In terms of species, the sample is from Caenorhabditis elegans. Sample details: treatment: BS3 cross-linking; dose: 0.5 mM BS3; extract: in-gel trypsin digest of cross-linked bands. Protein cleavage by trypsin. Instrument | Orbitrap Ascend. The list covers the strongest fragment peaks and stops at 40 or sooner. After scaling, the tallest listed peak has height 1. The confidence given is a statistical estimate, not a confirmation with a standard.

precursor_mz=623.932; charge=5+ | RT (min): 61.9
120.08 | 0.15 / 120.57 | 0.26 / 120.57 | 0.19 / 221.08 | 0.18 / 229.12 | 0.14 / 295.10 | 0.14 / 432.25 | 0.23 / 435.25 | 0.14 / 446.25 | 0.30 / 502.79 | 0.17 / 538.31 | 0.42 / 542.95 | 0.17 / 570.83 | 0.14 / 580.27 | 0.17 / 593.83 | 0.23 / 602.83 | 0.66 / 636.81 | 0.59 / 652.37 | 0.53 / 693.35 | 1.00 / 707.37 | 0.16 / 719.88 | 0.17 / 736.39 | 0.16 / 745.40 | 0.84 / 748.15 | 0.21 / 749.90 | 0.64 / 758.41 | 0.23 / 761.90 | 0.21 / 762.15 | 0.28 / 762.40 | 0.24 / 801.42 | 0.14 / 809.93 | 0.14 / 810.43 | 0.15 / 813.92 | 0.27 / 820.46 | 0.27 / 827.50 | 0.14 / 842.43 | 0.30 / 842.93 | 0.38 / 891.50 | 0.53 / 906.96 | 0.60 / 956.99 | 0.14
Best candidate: AGIDM[+15.9949]THNRFLILQGEVEAIALM[+15.9949]KPTSK
Assignment confidence: very strong, 99%
Intensity explained: 78% | Source protein: Chromosome condensation protein dpy-27 (dpy-27, P48996) | Protein positions: 225-252 | Organism: Caenorhabditis elegans | Observed mass: 3114.624 Da | Stretches of unproven order: A1-F10, M23-K24, P25-K28
Explained peaks: 693.35 = b12++; 745.40 = y14++; 602.83 = y11++; 749.90 = b13++; 906.96 = b16++; 636.81 = b11++; 652.37 = y12++; 891.50 = y8; 538.31 = y10++; 842.93 = b15++ isotope; 446.25 = y8++; 842.43 = b15++; 813.92 = b14++; 820.46 = y7; 432.25 = y4; 593.83 = y11-H2O++; 502.79 = y9++; 580.27 = b10++; 542.95 = b14+++; 736.39 = y14-H2O++; 707.37 = y6; 120.08 = imm. F; 229.12 = int. ID; 570.83 = y11-CH4SO++; 435.25 = y12+++; 827.50 = y8-CH4SO